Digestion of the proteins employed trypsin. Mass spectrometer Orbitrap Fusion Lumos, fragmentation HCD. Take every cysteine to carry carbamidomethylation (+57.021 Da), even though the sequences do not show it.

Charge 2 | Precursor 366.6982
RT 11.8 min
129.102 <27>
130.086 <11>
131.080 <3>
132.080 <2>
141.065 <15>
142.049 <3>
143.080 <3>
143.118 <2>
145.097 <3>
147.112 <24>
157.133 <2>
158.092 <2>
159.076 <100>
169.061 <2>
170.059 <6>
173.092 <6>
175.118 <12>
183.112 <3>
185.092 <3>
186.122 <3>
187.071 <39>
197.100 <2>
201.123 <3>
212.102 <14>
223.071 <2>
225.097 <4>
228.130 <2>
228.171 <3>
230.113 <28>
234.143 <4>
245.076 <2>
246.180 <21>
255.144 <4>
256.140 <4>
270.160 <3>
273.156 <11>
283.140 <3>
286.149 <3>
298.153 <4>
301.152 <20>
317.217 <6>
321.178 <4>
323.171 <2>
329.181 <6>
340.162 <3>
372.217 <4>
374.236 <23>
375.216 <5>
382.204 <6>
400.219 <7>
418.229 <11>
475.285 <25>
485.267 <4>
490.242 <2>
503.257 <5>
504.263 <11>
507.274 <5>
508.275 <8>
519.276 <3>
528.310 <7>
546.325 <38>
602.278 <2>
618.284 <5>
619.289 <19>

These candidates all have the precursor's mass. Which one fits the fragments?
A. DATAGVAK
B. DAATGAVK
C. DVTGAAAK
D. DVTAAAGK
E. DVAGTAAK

The answer is B, DAATGAVK.

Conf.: 99%
Fragment annotation: 147.11 = y1, 246.18 = y2, 317.22 = y3, 374.24 = y4, 475.29 = y5, 546.33 = y6, 187.07 = b2, 129.10 = y1-H2O, 130.09 = y1-NH3, 228.17 = y2-H2O, 528.31 = y6-H2O, 169.06 = b2-H2O, 159.08 = a2, 230.11 = a3, 143.08 = int(AA), 145.10 = int(AT-CO), 173.09 = int(AT), 301.15 = int(AATG), 329.18 = int(TGAV)